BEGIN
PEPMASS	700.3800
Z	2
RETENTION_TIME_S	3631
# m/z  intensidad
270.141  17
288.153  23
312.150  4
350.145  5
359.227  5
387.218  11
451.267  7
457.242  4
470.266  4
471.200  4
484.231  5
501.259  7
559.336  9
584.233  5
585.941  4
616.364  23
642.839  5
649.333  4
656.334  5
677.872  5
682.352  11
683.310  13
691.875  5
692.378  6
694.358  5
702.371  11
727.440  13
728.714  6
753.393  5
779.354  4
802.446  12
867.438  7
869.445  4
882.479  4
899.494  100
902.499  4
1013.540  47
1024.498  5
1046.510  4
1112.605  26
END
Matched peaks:
  559.336 y5
  616.364 y6 +G
  802.446 y7 +W
  899.494 y8 +P
  1013.540 y9 +N
  1112.605 y10 +V
  288.153 b3 +STV
  387.218 b4 +V
  501.259 b5 +N
  882.479 y8-NH3
  270.141 b3-H2O
  484.231 b5-NH3
  359.227 a4
  691.875 parent-NH3(2+)
  682.352 internal PWGEVL
  692.378 parent-NH3(2+)+i
Top candidate: STVVNPWGEVLAK (0.99)
Modified residues: none
Formula: C64H102N16O19
Calculated mass: 1398.7507 Da
Precursor error: -3.8 ppm
Cleavages seen: 6 of 12
Protein's organism: Homo sapiens
Precursor neutral mass: 1398.745 Da
Termini: one end was not made by the enzyme
Residues whose order the peaks leave open: S1-V3, E9-K13

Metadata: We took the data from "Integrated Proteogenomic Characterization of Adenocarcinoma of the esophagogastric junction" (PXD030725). The sample was obtained from Homo sapiens. Sample details: material: esophagogastric junction tissue. The proteins had been digested by trypsin. Note that the instrument was autoflex.